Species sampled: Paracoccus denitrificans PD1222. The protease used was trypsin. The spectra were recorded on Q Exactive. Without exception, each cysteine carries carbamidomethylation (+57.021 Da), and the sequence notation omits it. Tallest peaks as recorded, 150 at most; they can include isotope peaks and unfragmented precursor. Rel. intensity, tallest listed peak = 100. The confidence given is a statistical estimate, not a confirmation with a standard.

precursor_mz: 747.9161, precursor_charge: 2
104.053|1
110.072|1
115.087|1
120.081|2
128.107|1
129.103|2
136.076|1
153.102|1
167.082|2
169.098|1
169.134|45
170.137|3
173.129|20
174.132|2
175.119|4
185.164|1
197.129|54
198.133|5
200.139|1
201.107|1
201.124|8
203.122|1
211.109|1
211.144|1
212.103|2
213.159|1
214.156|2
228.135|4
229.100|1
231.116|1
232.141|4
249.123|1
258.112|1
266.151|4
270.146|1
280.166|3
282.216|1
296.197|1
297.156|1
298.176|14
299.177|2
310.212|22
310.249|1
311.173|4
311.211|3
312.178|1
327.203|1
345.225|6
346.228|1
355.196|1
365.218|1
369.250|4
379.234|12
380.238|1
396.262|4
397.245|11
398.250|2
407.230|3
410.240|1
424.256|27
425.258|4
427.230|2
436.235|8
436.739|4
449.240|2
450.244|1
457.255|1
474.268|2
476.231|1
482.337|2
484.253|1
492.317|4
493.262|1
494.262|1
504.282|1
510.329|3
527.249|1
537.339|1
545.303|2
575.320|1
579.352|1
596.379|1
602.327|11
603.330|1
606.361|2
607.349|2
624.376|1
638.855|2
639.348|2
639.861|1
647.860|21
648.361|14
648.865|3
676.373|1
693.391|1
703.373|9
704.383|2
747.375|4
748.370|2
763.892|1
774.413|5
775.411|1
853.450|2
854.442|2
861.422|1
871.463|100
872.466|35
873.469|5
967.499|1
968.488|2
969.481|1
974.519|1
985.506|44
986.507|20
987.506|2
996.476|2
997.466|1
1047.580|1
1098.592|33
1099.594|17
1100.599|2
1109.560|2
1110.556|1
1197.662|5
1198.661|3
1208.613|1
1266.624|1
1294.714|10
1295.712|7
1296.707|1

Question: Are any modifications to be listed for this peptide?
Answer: None.

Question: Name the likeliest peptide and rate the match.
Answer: SLPVLNPATGAEIGR
How sure: 99%

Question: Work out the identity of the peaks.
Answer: 169.098 (int(PA)); 169.134 (int(PV-CO)); 170.137 (int(PV-CO) 13C); 173.129 (a2); 174.132 (a2 13C); 175.119 (y1); 185.164 (int(VL-CO)); 197.129 (int(PV)); 198.133 (int(PV) 13C); 200.139 (int(LN-CO)); 201.124 (b2); 211.144 (int(LP)); 212.103 (int(NP)); 213.159 (int(VL)); 228.135 (int(LN)); 232.141 (y2); 270.146 (int(PAT)); 280.166 (b3-H2O); 298.176 (b3); 299.177 (b3 13C); 310.212 (int(LPV)); 327.203 (int(VLN)); 345.225 (y3); 346.228 (y3 13C); 369.250 (a4); 379.234 (b4-H2O); 380.238 (b4-H2O 13C); 397.245 (b4); 398.250 (b4 13C); 424.256 (int(PVLN)); 425.258 (int(PVLN) 13C); 427.230 (y9-H2O^2+); 436.235 (y9^2+); 436.739 (y9^2+ 13C); 474.268 (y4); 482.337 (a5); 484.253 (y10-H2O^2+); 492.317 (b5-H2O); 493.262 (y10^2+); 510.329 (b5); 527.249 (int(PATGAE)); 545.303 (y5); 596.379 (a6); 602.327 (y6); 603.330 (y6 13C); 606.361 (b6-H2O); 607.349 (b6-NH3); 624.376 (b6); 638.855 (y13-H2O^2+); 639.348 (y13-NH3^2+); 647.860 (y13^2+); 648.361 (y13^2+ 13C); 648.865 (y13^2+ 13C2); 703.373 (y7); 704.383 (y7 13C); 774.413 (y8); 775.411 (y8 13C); 853.450 (y9-H2O); 854.442 (y9-NH3); 871.463 (y9); 872.466 (y9 13C); 873.469 (y9 13C2); 967.499 (y10-H2O); 968.488 (y10-NH3); 985.506 (y10); 986.507 (y10 13C); 987.506 (y10 13C2); 1098.592 (y11); 1099.594 (y11 13C); 1100.599 (y11 13C2); 1197.662 (y12); 1198.661 (y12 13C); 1294.714 (y13); 1295.712 (y13 13C); 1296.707 (y13 13C2)

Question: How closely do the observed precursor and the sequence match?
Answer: With a calculated m/z of 747.9174, the error comes to -1.7 ppm.

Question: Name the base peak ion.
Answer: m/z 871.463 corresponds to y9, i.e. the last 9 residues (PATGAEIGR), charge 1+.

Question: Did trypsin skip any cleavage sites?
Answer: Missed sites: 0.

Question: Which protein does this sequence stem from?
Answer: Succinate semialdehyde dehydrogenase (Pden_4416, A1BAD6), residues 22 to 36.